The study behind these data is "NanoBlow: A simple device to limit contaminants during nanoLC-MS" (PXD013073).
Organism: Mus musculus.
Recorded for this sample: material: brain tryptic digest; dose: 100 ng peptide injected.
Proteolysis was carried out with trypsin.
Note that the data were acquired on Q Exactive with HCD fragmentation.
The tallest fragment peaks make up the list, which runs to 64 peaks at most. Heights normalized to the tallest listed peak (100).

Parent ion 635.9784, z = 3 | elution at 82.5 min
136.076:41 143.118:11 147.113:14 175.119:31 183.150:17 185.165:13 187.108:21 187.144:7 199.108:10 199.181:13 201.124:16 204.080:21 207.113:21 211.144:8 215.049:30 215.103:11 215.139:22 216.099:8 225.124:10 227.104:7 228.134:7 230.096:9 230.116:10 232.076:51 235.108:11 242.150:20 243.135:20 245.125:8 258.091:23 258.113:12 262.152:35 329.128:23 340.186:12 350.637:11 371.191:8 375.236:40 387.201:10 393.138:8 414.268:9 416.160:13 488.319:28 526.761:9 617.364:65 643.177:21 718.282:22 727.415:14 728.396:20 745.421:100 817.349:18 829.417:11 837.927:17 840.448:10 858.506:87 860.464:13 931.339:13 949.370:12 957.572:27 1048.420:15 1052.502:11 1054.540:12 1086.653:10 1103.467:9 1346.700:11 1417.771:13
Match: AC(cam)PC(cam)ASSSQVLQELLSR (confidence 99%)
Mods: carbamidomethylation on C2 and carbamidomethylation on C4 | Molecular formula: C77H132N24O28S2 | Theoretical neutral mass: 1904.9084 Da | Explained intensity: 63% | Bonds covered: 11 of 16 | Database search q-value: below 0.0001 | From protein: Tenascin-R (Tnr, Q8BYI9) | Position in protein: 124-140 | Species: Mus musculus | Observed mass: 1904.913 Da
Identified fragments: y_6 = 745.42 | y_7 = 858.51 | y_5 = 617.36 | b_2 = 232.08 | y_3 = 375.24 | y_2 = 262.15 | y_1 = 175.12 | y_4 = 488.32 | y_8 = 957.57 | internal-C(cam)P = 258.09 | b_3 = 329.13 | internal-EL-CO = 215.14 | a_2 = 204.08 | internal-LQ = 242.15 | y_6-NH3 = 728.40 | internal-EL = 243.14 | y_15 2+ = 837.93 | internal-LS = 201.12 | b_10 = 1048.42 | y_6-H2O = 727.42 | internal-PC(cam)AS = 416.16 | b_9-H2O = 931.34 | y_13 = 1417.77 | y_15-NH3 2+ = 829.42 | internal-EL-H2O = 225.12 | internal-C(cam)P-CO = 230.10 | internal-LQE = 371.19 | y_2-NH3 = 245.13 | internal-SQ = 216.10 | internal-QV = 228.13